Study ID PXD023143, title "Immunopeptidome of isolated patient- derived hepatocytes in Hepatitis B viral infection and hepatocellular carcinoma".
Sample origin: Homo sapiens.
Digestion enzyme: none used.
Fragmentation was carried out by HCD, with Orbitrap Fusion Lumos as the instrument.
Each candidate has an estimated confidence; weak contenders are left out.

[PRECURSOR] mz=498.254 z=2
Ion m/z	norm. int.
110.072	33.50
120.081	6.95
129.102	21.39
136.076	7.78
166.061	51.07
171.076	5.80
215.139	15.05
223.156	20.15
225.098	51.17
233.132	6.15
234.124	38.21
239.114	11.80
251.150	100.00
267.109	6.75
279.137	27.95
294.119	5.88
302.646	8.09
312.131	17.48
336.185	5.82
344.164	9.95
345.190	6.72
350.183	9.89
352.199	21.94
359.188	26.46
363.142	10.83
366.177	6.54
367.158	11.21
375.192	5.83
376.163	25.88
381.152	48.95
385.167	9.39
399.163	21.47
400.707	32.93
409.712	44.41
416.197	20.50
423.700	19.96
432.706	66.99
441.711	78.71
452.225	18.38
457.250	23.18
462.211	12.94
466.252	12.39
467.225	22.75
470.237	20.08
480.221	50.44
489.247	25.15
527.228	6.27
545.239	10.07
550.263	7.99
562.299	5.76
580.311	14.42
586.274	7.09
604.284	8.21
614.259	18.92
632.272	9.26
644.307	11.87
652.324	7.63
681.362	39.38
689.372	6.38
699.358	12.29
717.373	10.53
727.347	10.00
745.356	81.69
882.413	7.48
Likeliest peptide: IHTVEHM[Oxidation]I [99%]
Elemental formula: C43H70N12O13S | Calculated mass: 994.4906 Da | Bond coverage: 7 of 7 | Species: Homo sapiens | Precursor neutral mass: 994.493 Da | Order not fixed by the main ion series: none
Fragment matches: 110.072 -> immonium H, 215.139 -> y2-CH4SO, 223.156 -> a2, 239.114 -> int HT, 251.150 -> b2, 267.109 -> int EH, 279.137 -> y2, 350.183 -> b6-H2O++, 352.199 -> b3, 359.188 -> b6++, 366.177 -> int VEH, 409.712 -> y7-CH4SO++, 416.197 -> y3, 423.700 -> b7-H2O++, 432.706 -> b7++, 441.711 -> y7++, 466.252 -> prec-CH4SO++, 467.225 -> int HTVE, 489.247 -> prec-H2O++, 527.228 -> y4-H2O, 545.239 -> y4, 562.299 -> b5-H2O, 580.311 -> b5, 644.307 -> y5, 681.362 -> y6-CH4SO, 689.372 -> a6, 699.358 -> b6-H2O, 717.373 -> b6, 727.347 -> y6-H2O, 745.356 -> y6, 882.413 -> y7